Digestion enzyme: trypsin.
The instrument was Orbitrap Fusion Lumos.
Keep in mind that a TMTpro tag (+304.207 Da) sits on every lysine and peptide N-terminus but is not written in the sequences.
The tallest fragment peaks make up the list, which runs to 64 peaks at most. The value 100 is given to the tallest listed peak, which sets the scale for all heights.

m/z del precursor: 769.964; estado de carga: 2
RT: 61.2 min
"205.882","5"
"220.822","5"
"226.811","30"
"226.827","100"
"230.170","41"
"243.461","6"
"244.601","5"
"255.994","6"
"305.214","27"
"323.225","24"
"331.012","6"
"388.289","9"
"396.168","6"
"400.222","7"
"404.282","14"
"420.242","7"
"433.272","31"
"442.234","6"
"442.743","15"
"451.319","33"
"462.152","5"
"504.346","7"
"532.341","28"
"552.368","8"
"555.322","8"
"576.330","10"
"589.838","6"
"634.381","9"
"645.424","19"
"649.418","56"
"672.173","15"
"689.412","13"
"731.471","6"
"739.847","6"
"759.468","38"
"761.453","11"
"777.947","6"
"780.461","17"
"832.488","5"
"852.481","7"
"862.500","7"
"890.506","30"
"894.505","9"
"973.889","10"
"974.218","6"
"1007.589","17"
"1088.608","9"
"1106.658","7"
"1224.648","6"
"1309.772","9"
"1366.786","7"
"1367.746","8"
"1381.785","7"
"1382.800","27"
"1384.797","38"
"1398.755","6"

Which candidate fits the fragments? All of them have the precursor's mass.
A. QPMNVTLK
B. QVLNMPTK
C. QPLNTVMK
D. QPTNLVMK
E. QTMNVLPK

B

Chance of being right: 0.99
Interpreted peaks: 305.214 -> intact tag, 433.272 -> b1, 451.319 -> y1, 504.346 -> a2, 532.341 -> b2, 552.368 -> y2, 645.424 -> b3, 649.418 -> y3, 731.471 -> a4, 759.468 -> b4, 761.453 -> precursor-NH3++, 780.461 -> y4, 890.506 -> b5, 894.505 -> y5, 1007.589 -> y6, 1088.608 -> b7, 1106.658 -> y7